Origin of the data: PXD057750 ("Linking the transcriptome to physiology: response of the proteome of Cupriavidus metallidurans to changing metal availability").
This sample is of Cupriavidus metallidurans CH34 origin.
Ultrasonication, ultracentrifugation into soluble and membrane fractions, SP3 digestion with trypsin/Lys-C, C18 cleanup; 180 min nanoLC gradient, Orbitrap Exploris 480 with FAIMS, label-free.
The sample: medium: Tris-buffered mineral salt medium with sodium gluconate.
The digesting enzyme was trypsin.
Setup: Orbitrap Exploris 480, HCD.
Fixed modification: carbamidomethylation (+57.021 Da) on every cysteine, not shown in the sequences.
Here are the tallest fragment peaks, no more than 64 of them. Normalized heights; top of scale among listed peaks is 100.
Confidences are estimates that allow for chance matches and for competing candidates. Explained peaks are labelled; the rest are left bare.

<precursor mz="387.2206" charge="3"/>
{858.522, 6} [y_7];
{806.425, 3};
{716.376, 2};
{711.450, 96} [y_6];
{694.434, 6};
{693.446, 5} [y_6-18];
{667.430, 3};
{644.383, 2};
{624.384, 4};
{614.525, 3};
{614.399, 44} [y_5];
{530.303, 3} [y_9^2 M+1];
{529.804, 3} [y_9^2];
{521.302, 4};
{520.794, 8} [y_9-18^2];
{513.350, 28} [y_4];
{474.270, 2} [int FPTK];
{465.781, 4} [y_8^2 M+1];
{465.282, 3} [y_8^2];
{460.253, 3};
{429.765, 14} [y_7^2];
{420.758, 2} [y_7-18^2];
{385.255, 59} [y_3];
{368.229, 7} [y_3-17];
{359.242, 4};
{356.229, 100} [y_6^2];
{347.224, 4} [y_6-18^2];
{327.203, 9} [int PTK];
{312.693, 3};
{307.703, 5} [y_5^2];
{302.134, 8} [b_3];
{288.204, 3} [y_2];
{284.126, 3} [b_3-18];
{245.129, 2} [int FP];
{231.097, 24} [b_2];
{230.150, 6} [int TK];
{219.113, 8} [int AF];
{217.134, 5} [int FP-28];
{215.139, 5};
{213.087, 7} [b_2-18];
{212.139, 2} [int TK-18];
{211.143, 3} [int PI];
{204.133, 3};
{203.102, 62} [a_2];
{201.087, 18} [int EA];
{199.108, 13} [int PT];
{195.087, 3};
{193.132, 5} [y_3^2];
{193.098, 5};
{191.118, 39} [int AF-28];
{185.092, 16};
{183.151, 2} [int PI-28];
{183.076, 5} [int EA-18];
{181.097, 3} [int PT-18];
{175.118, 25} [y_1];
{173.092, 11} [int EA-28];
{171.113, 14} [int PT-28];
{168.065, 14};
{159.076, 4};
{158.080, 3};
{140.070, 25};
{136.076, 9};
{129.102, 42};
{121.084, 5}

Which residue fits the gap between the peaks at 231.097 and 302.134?
The separation is 71.037, consistent with alanine (A) at residue mass 71.037.

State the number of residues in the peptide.
It has 10 residues.

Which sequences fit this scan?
{"TEAFPTKPIR": "99%"}

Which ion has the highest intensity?
m/z 356.229 is y_6^2: the last 6 residues (PTKPIR), charge 2+.

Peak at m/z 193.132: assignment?
For m/z 193.132, the assignment is y_3^2: the last 3 residues (PIR), charge 2+.

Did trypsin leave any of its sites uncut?
No.